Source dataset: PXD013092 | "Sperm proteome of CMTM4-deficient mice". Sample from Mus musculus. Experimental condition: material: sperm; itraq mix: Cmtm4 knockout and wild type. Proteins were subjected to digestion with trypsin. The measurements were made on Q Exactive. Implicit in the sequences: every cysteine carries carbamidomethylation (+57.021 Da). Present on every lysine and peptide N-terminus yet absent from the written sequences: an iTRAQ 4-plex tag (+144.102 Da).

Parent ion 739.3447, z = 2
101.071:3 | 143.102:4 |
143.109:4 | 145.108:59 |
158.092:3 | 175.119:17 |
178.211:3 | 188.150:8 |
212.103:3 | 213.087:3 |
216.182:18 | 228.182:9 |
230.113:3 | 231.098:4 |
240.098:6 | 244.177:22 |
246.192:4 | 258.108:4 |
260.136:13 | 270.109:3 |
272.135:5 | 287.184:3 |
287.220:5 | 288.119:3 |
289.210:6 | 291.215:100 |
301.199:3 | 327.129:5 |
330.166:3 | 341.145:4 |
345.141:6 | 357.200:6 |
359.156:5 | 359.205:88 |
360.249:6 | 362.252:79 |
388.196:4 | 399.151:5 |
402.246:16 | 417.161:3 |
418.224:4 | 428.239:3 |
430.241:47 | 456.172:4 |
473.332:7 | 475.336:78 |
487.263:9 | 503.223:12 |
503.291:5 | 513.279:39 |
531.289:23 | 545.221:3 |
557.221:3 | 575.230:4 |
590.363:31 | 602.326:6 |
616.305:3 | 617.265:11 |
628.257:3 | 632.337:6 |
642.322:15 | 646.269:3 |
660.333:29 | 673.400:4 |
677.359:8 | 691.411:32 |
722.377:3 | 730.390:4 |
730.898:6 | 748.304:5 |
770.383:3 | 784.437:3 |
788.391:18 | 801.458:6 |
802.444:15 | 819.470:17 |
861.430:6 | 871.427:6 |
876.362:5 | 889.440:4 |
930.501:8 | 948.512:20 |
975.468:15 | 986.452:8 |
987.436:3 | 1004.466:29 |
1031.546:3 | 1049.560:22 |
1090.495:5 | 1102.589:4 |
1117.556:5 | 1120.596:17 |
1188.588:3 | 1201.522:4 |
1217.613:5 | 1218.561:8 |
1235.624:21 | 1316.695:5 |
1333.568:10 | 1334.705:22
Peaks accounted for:
* 175.119 = y1+
* 402.246 = y3+
* 531.289 = y4+
* 602.326 = y5+
* 730.390 = y6+
* 861.430 = y7+
* 975.468 = y8+
* 1090.495 = y9+
* 1218.561 = y10+
* 260.136 = b1+
* 388.196 = b2+
* 503.223 = b3+
* 617.265 = b4+
* 748.304 = b5+
* 876.362 = b6+
* 158.092 = y1-NH3+
* 272.135 = y2-NH3+
* 513.279 = y4-H2O+
* 1201.522 = y10-NH3+
* 101.071 = Imm-Q
* 145.108 = whole tag
Assignment: DQDNMQAELNR
Probability correct: 0.99
Modifications: only the fixed ones
Error: -0.0 ppm
Cleavages seen: 9 of 10
Protein: Kinesin-1 heavy chain (Kif5b, Q61768)
Taxon: Mus musculus
Neutral mass: 1476.675 Da
Order not fixed by the main ion series: L9-N10